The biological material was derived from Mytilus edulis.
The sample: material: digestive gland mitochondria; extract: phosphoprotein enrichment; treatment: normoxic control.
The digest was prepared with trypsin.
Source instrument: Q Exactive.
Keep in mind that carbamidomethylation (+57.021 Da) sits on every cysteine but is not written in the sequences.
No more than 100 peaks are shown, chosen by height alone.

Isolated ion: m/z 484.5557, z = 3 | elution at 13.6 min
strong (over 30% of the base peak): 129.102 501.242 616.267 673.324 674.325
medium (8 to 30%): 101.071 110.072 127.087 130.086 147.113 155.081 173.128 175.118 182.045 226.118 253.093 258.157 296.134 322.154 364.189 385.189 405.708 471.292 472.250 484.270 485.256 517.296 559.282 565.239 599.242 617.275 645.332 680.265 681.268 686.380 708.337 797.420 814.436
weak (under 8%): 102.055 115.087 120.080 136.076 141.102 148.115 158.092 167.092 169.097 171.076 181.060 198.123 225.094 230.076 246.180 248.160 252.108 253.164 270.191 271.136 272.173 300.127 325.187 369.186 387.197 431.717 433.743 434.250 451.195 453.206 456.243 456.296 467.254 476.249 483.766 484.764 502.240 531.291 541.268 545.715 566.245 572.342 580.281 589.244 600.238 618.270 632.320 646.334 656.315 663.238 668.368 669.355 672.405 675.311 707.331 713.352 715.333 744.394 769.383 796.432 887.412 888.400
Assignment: LRDSSNVDNEM[+15.9949]R
How sure: near certain
Runners-up: none found
PTMs: oxidation on M11
Monoisotopic mass: 1450.6471 Da
Error: -1.2 ppm
Intensity explained: 43%
Backbone bonds with an ion: 9 of 11
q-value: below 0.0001
Protein: SLC2A13 (MEDL_59130, A0A8S3UT14)
Position in protein: 225-236
Measured neutral mass: 1450.645 Da
Matched peaks:
m/z 102.06: Imm-E
m/z 127.09: b2-NH3++
m/z 158.09: y1-NH3+
m/z 175.12: y1+
m/z 253.16: b2-NH3+
m/z 258.16: y2-CH4SO+
m/z 270.19: b2+
m/z 271.14: b5-H2O++
m/z 322.15: y2+
m/z 387.20: y3-CH4SO+
m/z 451.20: y3+
m/z 472.25: b4+
m/z 501.24: y4-CH4SO+
m/z 502.24: y4-CH4SO+ iso1
m/z 531.29: a5+
m/z 541.27: b5-H2O+
m/z 559.28: b5+
m/z 565.24: y4+
m/z 566.25: y4+ iso1
m/z 616.27: y5-CH4SO+
m/z 617.28: y5-CH4SO+ iso1
m/z 645.33: a6+
m/z 646.33: a6+ iso1
m/z 663.24: y5-NH3+
m/z 673.32: b6+
m/z 674.33: b6+ iso1
m/z 680.27: y5+
m/z 681.27: y5+ iso1
m/z 715.33: y6-CH4SO+
m/z 887.41: b8+